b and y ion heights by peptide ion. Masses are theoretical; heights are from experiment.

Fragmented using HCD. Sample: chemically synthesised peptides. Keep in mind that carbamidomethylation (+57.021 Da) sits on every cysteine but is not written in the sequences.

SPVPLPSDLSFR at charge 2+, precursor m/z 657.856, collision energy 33
mz[175.119]=64 [y1]
mz[185.092]=421 [b2]
mz[284.160]=205 [b3]
mz[381.213]=57 [b4]
mz[409.219]=23 [y3]
mz[411.211]=264 [y7^2]
mz[467.753]=23 [y8^2]
mz[494.297]=31 [b5]
mz[516.280]=105 [y9^2]
mz[522.303]=112 [y4]
mz[565.814]=18 [y10^2]
mz[614.340]=12 [y11^2]
mz[637.330]=28 [y5]
mz[724.362]=40 [y6]
mz[821.415]=647 [y7]
mz[934.499]=76 [y8]
mz[1031.552]=999 [y9]
mz[1130.620]=69 [y10]

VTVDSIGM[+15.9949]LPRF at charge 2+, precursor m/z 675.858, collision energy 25
mz[166.086]=3 [y1]
mz[201.123]=421 [b2]
mz[300.192]=20 [b3]
mz[322.187]=36 [y2]
mz[368.694]=2 [y6^2]
mz[415.219]=199 [b4]
mz[419.240]=527 [y3]
mz[425.236]=14 [y7^2]
mz[468.752]=45 [y8^2]
mz[502.251]=93 [b5]
mz[526.266]=31 [y9^2]
mz[532.324]=177 [y4]
mz[575.800]=245 [y10^2]
mz[593.318]=32 [b11^2]
mz[615.335]=63 [b6]
mz[626.324]=95 [y11^2]
mz[679.360]=121 [y5]
mz[736.381]=999 [y6]
mz[819.392]=44 [b8]
mz[849.465]=236 [y7]
mz[932.476]=56 [b9]
mz[936.497]=307 [y8]
mz[1029.529]=4 [b10]
mz[1051.524]=505 [y9]
mz[1150.593]=291 [y10]
mz[1251.640]=44 [y11]

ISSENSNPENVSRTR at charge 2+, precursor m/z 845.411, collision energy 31
mz[175.119]=428 [y1]
mz[276.167]=116 [y2]
mz[479.757]=241 [y8^2]
mz[536.778]=88 [y9^2]
mz[637.316]=999 [y11^2]
mz[732.411]=267 [y6]
mz[745.353]=282 [y13^2]
mz[788.869]=357 [y14^2]
mz[958.506]=253 [y8]
mz[1072.549]=79 [y9]
mz[1515.703]=92 [b14]

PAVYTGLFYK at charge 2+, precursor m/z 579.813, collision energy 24
mz[147.113]=133 [y1]
mz[169.097]=999 [b2]
mz[268.166]=532 [b3]
mz[310.176]=113 [y2]
mz[431.229]=104 [b4]
mz[457.245]=110 [y3]
mz[495.768]=24 [y8^2]
mz[532.277]=46 [b5]
mz[570.329]=50 [y4]
mz[627.350]=174 [y5]
mz[702.382]=44 [b7]
mz[728.398]=319 [y6]
mz[849.451]=59 [b8]
mz[891.461]=755 [y7]
mz[990.529]=840 [y8]
mz[1012.514]=27 [b9]
mz[1061.567]=386 [y9]

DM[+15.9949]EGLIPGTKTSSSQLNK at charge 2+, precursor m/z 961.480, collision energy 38
mz[147.113]=112 [y1]
mz[261.156]=234 [y2]
mz[263.070]=762 [b2]
mz[374.240]=93 [y3]
mz[392.112]=286 [b3]
mz[449.134]=999 [b4]
mz[502.298]=38 [y4]
mz[562.218]=219 [b5]
mz[589.330]=102 [y5]
mz[624.333]=86 [y12^2]
mz[676.362]=133 [y6]
mz[763.394]=278 [y7]
mz[864.442]=191 [y8]
mz[992.537]=52 [y9]
mz[1150.606]=86 [y11]
mz[1247.659]=644 [y12]

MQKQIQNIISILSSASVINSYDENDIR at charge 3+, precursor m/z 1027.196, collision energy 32
mz[175.119]=293 [y1]
mz[260.106]=199 [b2]
mz[288.203]=983 [y2]
mz[388.201]=59 [b3]
mz[403.230]=102 [y3]
mz[436.226]=99 [b7^2]
mz[492.768]=235 [b8^2]
mz[516.260]=161 [b4]
mz[517.273]=213 [y4]
mz[549.310]=129 [b9^2]
mz[592.826]=349 [b10^2]
mz[629.344]=203 [b5]
mz[646.315]=367 [y5]
mz[649.368]=133 [b11^2]
mz[705.911]=116 [b12^2]
mz[749.427]=68 [b13^2]
mz[757.403]=118 [b6]
mz[761.342]=251 [y6]
mz[871.445]=107 [b7]
mz[924.406]=255 [y7]
mz[984.530]=210 [b8]
mz[1011.438]=394 [y8]
mz[1097.614]=196 [b9]
mz[1125.481]=885 [y9]
mz[1184.646]=131 [b10]
mz[1238.565]=999 [y10]
mz[1297.730]=105 [b11]
mz[1337.633]=209 [y11]
mz[1410.814]=56 [b12]
mz[1424.665]=409 [y12]
mz[1495.702]=116 [y13]
mz[1582.734]=85 [y14]
mz[1669.766]=120 [y15]

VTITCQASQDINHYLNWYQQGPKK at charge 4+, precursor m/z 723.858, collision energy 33
mz[147.113]=233 [y1]
mz[201.123]=999 [b2]
mz[275.208]=63 [y2]
mz[372.261]=171 [y3]
mz[415.255]=95 [b4]
mz[424.735]=53 [y7^2]
mz[429.282]=409 [y4]
mz[557.341]=199 [y5]
mz[574.796]=95 [y9^2]
mz[575.286]=75 [b5]
mz[685.399]=325 [y6]
mz[703.344]=75 [b6]
mz[730.696]=103 [y18^3]
mz[773.382]=63 [y19^3]
mz[774.381]=92 [b7]
mz[781.399]=162 [y12^2]
mz[826.725]=121 [y20^3]
mz[838.421]=209 [y13^2]
mz[848.462]=407 [y7]
mz[860.408]=156 [y21^3]
mz[861.413]=98 [b8]
mz[894.963]=197 [y14^2]
mz[952.476]=433 [y15^2]
mz[1016.505]=191 [y16^2]
mz[1034.542]=203 [y8]
mz[1060.021]=576 [y17^2]
mz[1095.540]=917 [y18^2]
mz[1148.585]=309 [y9]
mz[1159.569]=281 [y19^2]
mz[1239.585]=141 [y20^2]
mz[1261.669]=206 [y10]
mz[1290.108]=112 [y21^2]
mz[1424.732]=169 [y11]

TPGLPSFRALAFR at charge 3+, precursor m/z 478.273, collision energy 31
mz[175.119]=40 [y1]
mz[199.108]=60 [b2]
mz[256.129]=70 [b3]
mz[322.187]=5 [y2]
mz[367.227]=4 [y6^2]
mz[369.213]=20 [b4]
mz[393.224]=14 [y3]
mz[440.761]=10 [y7^2]
mz[466.266]=5 [b5]
mz[484.277]=28 [y8^2]
mz[506.309]=9 [y4]
mz[532.804]=999 [y9^2]
mz[577.346]=16 [y5]
mz[589.346]=143 [y10^2]
mz[617.856]=999 [y11^2]
mz[666.383]=285 [y12^2]